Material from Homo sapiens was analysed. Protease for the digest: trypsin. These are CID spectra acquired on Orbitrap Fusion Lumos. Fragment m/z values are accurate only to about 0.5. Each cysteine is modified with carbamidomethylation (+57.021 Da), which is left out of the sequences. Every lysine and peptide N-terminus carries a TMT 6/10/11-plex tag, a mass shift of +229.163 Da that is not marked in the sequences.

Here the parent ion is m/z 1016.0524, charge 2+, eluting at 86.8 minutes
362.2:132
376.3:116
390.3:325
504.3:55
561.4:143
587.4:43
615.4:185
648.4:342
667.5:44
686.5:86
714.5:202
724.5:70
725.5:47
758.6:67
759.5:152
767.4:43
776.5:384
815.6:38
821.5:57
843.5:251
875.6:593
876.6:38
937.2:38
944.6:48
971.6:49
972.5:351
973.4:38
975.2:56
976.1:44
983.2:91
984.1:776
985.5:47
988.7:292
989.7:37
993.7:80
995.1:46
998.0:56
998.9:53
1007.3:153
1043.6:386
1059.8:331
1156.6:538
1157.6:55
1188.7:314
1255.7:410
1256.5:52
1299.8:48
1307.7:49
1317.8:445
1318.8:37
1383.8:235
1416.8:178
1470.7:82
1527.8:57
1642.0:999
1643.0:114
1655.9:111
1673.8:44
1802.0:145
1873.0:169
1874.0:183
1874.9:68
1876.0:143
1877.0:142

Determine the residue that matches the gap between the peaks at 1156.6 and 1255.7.
The match is valine (V): gap 99.1, residue mass 99.1.

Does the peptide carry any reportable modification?
No, nothing to report.

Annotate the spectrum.
362.2 (a1), 376.3 (y1), 390.3 (b1), 504.3 (y2), 561.4 (y3), 587.4 (a3), 615.4 (b3), 648.4 (y4), 686.5 (a4), 714.5 (b4), 758.6 (y5-H2O), 759.5 (y5-NH3), 776.5 (y5), 815.6 (a5), 821.5 (y13²⁺), 843.5 (b5), 875.6 (y6), 876.6 (y6+i), 944.6 (a6), 971.6 (y7-NH3), 972.5 (b6), 973.4 (b6+i), 988.7 (y7), 989.7 (y7+i), 1007.3 (precursor-H2O²⁺), 1043.6 (b7), 1059.8 (y8), 1156.6 (b8), 1157.6 (b8+i), 1188.7 (y9), 1255.7 (b9), 1256.5 (b9+i), 1299.8 (y10-H2O), 1317.8 (y10), 1318.8 (y10+i), 1383.8 (b10), 1416.8 (y11), 1470.7 (b11), 1527.8 (b12), 1642.0 (y13), 1643.0 (y13+i), 1655.9 (b13)

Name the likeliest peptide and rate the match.
CPQVEEAIVQSGQK (99%)

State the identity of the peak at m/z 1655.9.
The signal at m/z 1655.9 corresponds to b13, namely the first 13 residues (CPQVEEAIVQSGQ), charge 1+.

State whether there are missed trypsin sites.
None.

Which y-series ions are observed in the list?
y1, y2, y3, y4, y5, y6, y7, y8, y9, y10, y11 and y13.